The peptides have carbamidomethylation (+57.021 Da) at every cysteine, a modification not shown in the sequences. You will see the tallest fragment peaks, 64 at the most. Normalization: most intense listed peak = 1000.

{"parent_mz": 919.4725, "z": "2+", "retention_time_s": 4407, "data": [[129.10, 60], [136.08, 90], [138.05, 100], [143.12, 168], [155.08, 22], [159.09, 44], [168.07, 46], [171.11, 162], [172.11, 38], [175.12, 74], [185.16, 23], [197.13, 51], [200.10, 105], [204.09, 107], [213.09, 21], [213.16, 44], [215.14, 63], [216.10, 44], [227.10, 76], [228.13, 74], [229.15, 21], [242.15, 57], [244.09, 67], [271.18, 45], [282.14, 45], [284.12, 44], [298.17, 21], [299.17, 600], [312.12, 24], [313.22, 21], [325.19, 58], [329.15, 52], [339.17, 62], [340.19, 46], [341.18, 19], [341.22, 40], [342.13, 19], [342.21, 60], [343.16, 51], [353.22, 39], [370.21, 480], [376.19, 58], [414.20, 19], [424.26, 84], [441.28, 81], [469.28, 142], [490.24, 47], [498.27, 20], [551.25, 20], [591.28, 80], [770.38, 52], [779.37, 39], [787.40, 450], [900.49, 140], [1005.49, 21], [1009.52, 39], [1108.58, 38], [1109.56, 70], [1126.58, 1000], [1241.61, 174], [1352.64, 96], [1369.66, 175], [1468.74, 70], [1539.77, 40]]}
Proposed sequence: GLQAVQDPELPVTNSNR
Reliability: very strong
Backbone bonds with an ion: 12 of 16
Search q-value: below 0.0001
Protein match: Solute carrier family 12 member 5b isoform X1 (slc12a5b, A0A8M3B534)
Location: 378-394
Precursor neutral mass: 1836.930 Da
Residues whose order the peaks leave open: G1-L2, P8-E9, P11-V12, S15-N16
Peak identities: 143.12 is a(2), 171.11 is b(2), 172.11 is int QA-CO, 175.12 is y(1), 197.13 is int PV, 200.10 is int QA, 213.09 is int DP, 216.10 is int TN, 227.10 is int PE, 228.13 is int VQ, 242.15 is int LQ, 244.09 is int QD, 271.18 is a(3), 282.14 is b(3)-NH3, 298.17 is int PVT, 299.17 is b(3), 340.19 is int PEL, 342.13 is int DPE, 342.21 is a(4), 343.16 is int VQD, 370.21 is b(4), 376.19 is y(3), 414.20 is int AVQD, 441.28 is a(5), 469.28 is b(5), 490.24 is y(4), 591.28 is y(5), 787.40 is y(7), 900.49 is y(8), 1108.58 is y(10)-H2O, 1109.56 is y(10)-NH3, 1126.58 is y(10), 1241.61 is y(11), 1352.64 is y(12)-NH3, 1369.66 is y(12), 1468.74 is y(13), 1539.77 is y(14)

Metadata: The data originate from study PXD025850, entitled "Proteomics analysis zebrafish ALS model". This sample is of Danio rerio origin. The sample: material: whole larvae; time: 6 days post fertilization. Proteins were proteolysed with trypsin. The measurements were made on Q Exactive.